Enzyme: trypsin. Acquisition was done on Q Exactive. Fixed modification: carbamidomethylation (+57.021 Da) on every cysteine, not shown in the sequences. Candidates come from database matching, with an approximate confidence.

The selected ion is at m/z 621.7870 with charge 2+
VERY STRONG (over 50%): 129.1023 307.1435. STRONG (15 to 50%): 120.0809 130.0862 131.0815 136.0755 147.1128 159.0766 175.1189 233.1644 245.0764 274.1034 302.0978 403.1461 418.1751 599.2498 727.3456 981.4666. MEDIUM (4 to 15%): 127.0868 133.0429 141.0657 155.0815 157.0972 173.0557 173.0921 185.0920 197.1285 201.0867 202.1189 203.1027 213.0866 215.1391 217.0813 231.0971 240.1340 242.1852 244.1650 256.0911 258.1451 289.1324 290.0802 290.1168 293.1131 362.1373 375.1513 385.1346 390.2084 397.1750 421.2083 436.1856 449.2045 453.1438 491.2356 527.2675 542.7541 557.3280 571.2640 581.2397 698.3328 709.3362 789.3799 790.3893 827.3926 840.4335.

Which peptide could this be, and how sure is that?
TGDEIKYECK
Estimated probability: 99%

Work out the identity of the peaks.
147.1128: y1
307.1435: y2
436.1856: y3
599.2498: y4
727.3456: y5
840.4335: y6
542.7541: y8++
571.2640: y9++
159.0766: b2
274.1034: b3
403.1461: b4
129.1023: y1-H2O
130.0862: y1-NH3
289.1324: y2-H2O
290.1168: y2-NH3
418.1751: y3-H2O
581.2397: y4-H2O
709.3362: y5-H2O
141.0657: b2-H2O
256.0911: b3-H2O
385.1346: b4-H2O
789.3799: b7-H2O
131.0815: a2
375.1513: a4
173.0557: GD internal
217.0813: DE-CO internal
242.1852: IK internal
245.0764: DE internal
290.0802: EC internal
293.1131: YE internal
302.0978: GDE internal
421.2083: KYE internal
453.1438: YEC internal
133.0429: immonium C(cam)
136.0755: immonium Y

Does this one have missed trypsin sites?
Yes, 1: after K6.

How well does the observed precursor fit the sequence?
Theoretical m/z 621.7872; mass error -0.3 ppm.

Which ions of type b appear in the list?
b2, b3 and b4.